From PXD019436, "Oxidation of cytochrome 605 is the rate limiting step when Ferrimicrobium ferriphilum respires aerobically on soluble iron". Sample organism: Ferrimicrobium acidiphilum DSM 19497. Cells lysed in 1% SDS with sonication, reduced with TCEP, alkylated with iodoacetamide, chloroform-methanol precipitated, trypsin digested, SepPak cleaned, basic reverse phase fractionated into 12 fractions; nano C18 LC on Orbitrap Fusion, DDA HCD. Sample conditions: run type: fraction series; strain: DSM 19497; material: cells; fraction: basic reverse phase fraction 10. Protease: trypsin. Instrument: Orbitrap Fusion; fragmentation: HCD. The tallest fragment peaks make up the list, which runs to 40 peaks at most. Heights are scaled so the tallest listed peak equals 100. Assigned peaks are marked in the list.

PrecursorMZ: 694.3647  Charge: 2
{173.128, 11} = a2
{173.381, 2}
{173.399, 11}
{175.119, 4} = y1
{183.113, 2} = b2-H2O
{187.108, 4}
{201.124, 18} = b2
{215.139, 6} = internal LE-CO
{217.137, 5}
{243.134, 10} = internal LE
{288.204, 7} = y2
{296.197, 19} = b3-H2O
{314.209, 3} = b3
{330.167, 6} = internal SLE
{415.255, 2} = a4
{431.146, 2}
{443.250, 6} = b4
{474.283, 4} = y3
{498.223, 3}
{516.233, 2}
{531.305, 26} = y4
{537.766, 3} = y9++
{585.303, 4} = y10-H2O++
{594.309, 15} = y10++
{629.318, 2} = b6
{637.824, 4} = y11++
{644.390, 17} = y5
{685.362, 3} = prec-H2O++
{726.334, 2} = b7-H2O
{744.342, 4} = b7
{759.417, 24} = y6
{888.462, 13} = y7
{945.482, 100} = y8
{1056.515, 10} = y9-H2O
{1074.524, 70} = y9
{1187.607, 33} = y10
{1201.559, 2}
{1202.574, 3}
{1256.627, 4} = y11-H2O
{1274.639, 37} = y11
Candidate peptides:
#1 ISLEGQ(+0.98)DIGWLR (very strong)
Precursor error: +0.4 ppm
Intensity explained: 93%
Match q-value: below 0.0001
Protein: TIGR04255 family protein (FEAC_19840, A0A0D8FTJ7)
Residues: 196-207
Species: Ferrimicrobium acidiphilum
Neutral mass: 1386.715 Da